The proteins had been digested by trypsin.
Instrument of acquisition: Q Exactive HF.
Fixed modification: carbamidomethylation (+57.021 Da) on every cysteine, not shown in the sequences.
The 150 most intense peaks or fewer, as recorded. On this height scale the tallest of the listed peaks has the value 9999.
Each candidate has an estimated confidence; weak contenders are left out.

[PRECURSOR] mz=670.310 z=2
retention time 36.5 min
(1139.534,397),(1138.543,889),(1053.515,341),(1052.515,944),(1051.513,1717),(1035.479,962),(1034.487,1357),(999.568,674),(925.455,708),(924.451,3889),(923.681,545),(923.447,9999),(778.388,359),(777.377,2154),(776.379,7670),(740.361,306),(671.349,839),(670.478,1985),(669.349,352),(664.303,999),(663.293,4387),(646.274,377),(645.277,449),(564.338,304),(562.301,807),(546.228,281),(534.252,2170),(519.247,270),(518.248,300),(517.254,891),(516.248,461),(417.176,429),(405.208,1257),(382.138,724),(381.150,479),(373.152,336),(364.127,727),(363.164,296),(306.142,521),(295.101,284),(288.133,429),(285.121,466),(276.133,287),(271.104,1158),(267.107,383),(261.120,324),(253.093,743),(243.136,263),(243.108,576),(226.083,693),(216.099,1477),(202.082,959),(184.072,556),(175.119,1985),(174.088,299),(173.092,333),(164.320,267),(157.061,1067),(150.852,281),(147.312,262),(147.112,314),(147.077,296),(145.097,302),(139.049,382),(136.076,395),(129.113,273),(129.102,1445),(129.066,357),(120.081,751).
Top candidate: GGSSQFLEETER
P(correct): 99%
Chemical formula: C55H86N16O23
Bonds covered: 8 of 11
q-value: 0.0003
Residues the ladder does not order: G1-S3, T10-E11
Assignments: 175.119 y1, 405.208 y3, 534.252 y4, 663.293 y5, 776.379 y6, 923.447 y7, 1051.513 y8, 1138.543 y9, 202.082 b3, 417.176 b5, 516.248 y4-H2O, 645.277 y5-H2O, 1034.487 y8-NH3, 517.254 y8-H2O(2+), 184.072 b3-H2O, 271.104 b4-H2O, 546.228 b6-H2O, 174.088 a3, 216.099 int(SQ), 243.136 int(LE), 276.133 int(QF), 363.164 int(SQF), 519.247 int(FLEE), 120.081 imm. F, 129.113 imm. R, 664.303 y5+i, 777.377 y6+i, 924.451 y7+i, 925.455 y7+2i, 1052.515 y8+i, 1053.515 y8+2i